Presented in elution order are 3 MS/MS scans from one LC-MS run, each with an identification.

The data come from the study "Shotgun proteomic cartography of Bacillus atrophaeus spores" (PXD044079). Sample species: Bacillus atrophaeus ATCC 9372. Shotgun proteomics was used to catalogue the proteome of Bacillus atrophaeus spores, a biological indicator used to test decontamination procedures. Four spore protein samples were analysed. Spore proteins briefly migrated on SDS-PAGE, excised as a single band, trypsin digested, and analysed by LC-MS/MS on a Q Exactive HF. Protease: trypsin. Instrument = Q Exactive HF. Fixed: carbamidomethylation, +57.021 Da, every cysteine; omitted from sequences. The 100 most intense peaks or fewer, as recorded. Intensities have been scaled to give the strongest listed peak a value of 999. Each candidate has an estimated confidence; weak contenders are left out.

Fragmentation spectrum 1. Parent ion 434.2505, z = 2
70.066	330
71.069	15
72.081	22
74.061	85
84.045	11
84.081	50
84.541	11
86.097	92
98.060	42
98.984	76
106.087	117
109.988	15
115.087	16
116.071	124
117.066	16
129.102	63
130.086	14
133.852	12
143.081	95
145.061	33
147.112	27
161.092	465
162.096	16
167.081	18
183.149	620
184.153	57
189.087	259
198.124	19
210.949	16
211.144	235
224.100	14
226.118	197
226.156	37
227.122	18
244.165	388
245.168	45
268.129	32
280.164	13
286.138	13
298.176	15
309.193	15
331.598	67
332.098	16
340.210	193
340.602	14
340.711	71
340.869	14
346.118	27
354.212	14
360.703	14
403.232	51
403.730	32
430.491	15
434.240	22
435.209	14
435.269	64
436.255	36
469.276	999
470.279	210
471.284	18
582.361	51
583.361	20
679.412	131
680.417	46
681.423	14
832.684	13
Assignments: 70.066 = P immonium; 71.069 = P immonium iso1; 74.061 = a1; 84.045 = Q-NH3 immonium; 84.081 = K-NH3 immonium; 86.097 = L/I immonium; 129.102 = y1-H2O; 130.086 = y1-NH3; 147.112 = y1; 161.092 = a2; 162.096 = a2 iso1; 183.149 = internal PI-CO; 184.153 = internal PI-CO iso1; 189.087 = b2; 198.124 = internal PQ-CO; 211.144 = internal PI; 226.118 = internal PQ; 226.156 = y2-H2O; 227.122 = internal PQ iso1; 244.165 = y2; 245.168 = y2 iso1; 268.129 = b3-H2O; 280.164 = internal SPI-H2O; 286.138 = b3; 298.176 = internal SPI; 340.210 = y6 2+; 340.711 = y6 2+ iso1; 354.212 = y3-H2O; 436.255 = internal PIPQ; 469.276 = y4; 470.279 = y4 iso1; 471.284 = y4 iso2; 582.361 = y5; 583.361 = y5 iso1; 679.412 = y6; 680.417 = y6 iso1; 681.423 = y6 iso2
Top candidate: TSPIPQPK, probability 99%
Elemental formula: C39H66N10O12; Precursor mass error: +0.3 ppm; Explained intensity: 83%; Backbone bonds with an ion: 5 of 7; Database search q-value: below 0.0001

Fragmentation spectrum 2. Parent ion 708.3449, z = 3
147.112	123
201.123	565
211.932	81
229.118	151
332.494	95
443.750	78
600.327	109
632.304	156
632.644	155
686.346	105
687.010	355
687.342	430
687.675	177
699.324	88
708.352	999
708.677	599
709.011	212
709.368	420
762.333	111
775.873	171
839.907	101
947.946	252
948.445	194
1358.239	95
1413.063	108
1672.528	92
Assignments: 147.112 = y1; 201.123 = a2; 229.118 = b2; 600.327 = y5; 632.304 = y17 3+; 632.644 = y17 3+ iso1; 687.010 = parent-CH4SO 3+; 687.342 = parent-CH4SO 3+ iso1; 687.675 = parent-CH4SO 3+ iso2; 762.333 = b14 2+; 775.873 = y14 2+; 839.907 = y15 2+; 947.946 = y17 2+; 948.445 = y17 2+ iso1
Top candidate: DITDKATSTGEKM(ox)EPNIEK, probability 90%
Elemental formula: C87H147N23O36S; Precursor mass error: +1.4 ppm; Explained intensity: 51%; Backbone bonds with an ion: 5 of 18; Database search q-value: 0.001

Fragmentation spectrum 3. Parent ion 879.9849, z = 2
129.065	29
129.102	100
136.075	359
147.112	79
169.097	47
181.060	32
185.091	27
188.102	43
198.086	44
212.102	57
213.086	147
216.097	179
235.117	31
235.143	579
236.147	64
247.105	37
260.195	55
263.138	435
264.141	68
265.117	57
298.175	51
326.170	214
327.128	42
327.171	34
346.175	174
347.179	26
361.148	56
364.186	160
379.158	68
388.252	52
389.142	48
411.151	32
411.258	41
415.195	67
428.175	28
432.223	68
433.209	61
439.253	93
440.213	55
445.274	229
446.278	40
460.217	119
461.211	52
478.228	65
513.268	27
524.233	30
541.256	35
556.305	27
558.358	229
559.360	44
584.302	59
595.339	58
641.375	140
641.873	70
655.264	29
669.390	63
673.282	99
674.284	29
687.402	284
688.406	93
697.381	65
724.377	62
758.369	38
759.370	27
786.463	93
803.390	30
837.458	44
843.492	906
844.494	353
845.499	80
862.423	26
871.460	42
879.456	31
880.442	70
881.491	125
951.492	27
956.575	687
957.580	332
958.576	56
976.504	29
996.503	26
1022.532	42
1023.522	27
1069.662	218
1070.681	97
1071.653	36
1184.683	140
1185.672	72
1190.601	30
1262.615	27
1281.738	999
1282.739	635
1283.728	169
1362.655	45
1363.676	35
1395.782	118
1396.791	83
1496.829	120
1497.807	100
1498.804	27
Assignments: 129.065 = internal GA; 129.102 = y1-H2O; 136.075 = Y immonium; 147.112 = y1; 185.091 = internal PD-CO; 188.102 = internal TN-CO; 198.086 = internal TN-H2O; 212.102 = internal NP; 213.086 = internal PD; 216.097 = internal TN; 235.143 = a2; 236.147 = a2 iso1; 247.105 = internal YT-H2O; 260.195 = y2; 263.138 = b2; 264.141 = b2 iso1; 265.117 = internal YT; 326.170 = internal PDI; 327.128 = internal NPD; 327.171 = internal PDI iso1; 346.175 = b3-H2O; 347.179 = b3-H2O iso1; 361.148 = internal YTN-H2O; 364.186 = b3; 379.158 = internal YTN; 388.252 = y4; 428.175 = internal TNPD; 439.253 = internal PDII; 440.213 = internal NPDI; 445.274 = y5; 446.278 = y5 iso1; 460.217 = b4-H2O; 478.228 = b4; 558.358 = y6; 559.360 = y6 iso1; 595.339 = internal PDIIGV; 641.375 = y13 2+; 641.873 = y13 2+ iso1; 669.390 = y7-H2O; 673.282 = b6-NH3; 674.284 = b6-NH3 iso1; 687.402 = y7; 688.406 = y7 iso1; 786.463 = y8; 803.390 = b7; 843.492 = y9; 844.494 = y9 iso1; 845.499 = y9 iso2; 871.460 = parent-NH3 2+; 956.575 = y10; 957.580 = y10 iso1; 958.576 = y10 iso2; 1069.662 = y11; 1184.683 = y12; 1281.738 = y13; 1282.739 = y13 iso1; 1395.782 = y14; 1396.791 = y14 iso1; 1496.829 = y15
Top candidate: VYTNPDIIGVEIGGALK, probability 99%
Elemental formula: C80H131N19O25; Precursor mass error: -0.6 ppm; Explained intensity: 83%; Backbone bonds with an ion: 14 of 16; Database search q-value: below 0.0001